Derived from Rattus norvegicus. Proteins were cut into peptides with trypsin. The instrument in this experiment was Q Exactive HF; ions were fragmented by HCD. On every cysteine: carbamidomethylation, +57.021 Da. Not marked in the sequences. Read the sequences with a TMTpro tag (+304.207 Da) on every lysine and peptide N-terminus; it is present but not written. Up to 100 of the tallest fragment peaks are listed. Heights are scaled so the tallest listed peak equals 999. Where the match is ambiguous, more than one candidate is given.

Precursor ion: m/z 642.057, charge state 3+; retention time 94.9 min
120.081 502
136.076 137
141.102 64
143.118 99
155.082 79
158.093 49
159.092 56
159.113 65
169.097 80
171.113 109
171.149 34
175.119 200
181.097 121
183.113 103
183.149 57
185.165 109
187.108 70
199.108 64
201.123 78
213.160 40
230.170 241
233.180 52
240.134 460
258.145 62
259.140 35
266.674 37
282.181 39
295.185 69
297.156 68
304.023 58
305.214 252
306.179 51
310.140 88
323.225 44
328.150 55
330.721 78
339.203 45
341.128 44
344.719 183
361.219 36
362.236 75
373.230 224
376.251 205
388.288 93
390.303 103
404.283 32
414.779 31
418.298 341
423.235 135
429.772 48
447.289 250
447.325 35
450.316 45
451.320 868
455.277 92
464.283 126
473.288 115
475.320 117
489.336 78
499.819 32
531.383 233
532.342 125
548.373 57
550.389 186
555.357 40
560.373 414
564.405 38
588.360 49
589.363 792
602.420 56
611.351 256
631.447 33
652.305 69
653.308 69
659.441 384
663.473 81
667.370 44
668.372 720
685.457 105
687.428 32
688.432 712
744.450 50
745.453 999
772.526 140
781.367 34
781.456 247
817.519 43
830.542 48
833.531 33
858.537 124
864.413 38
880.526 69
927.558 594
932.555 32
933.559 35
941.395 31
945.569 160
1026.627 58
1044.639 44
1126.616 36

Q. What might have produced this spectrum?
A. GLGGVGLSVVIGCK
Reliability: 99%
Other contenders: none found

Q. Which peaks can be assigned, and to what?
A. internal-LG-CO at 143.118, internal-SV-CO at 159.113, internal-SV-H2O at 169.097, internal-LG at 171.113, internal-LS-H2O at 183.113, internal-VI-CO at 185.165, internal-SV at 187.108, internal-LS at 201.123, internal-VI at 213.160, internal-GLS-H2O at 240.134, internal-GLS at 258.145, intact tag at 305.214, y2(2+) at 306.179, b1 at 362.236, a2 at 447.325, y1 at 451.320, b2 at 475.320, b3 at 532.342, b4 at 589.363, y2 at 611.351, y3 at 668.372, b5 at 688.432, b6 at 745.453, y4 at 781.456, a7 at 830.542, b7 at 858.537, y5 at 880.526, b8-H2O at 927.558, b8 at 945.569, b9-H2O at 1026.627, b9 at 1044.639